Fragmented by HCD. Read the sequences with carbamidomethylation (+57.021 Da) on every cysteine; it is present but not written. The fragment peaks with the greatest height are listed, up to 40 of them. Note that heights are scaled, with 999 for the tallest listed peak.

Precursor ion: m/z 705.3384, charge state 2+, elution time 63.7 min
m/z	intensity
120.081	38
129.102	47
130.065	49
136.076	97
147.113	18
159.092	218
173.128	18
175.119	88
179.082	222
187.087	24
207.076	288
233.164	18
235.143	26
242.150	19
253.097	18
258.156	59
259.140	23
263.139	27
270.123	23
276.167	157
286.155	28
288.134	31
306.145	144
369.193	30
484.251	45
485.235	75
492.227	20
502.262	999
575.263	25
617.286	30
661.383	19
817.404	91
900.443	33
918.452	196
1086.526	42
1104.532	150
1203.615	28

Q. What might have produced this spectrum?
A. (+43.01)-YVWTLSDPETR
Confidence: 0.99

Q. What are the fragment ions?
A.
y4: 502.262
b1: 207.076
a1: 179.082
imm(W): 159.092
y8: 918.452
y2: 276.167
y9: 1104.532
b2: 306.145
imm(Y): 136.076
y7: 817.404
y1: 175.119
y4-NH3: 485.235
y2-H2O: 258.156
y4-H2O: 484.251
y9-H2O: 1086.526
y8-H2O: 900.443
b2-H2O: 288.134
y5: 617.286
int. VW: 286.155
b4-H2O: 575.263
y2-NH3: 259.140
b3: 492.227

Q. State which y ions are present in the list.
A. y1, y2, y4, y5, y7, y8 and y9.

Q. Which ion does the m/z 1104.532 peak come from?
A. m/z 1104.532: y9, the last 9 residues (WTLSDPETR), charge 1+.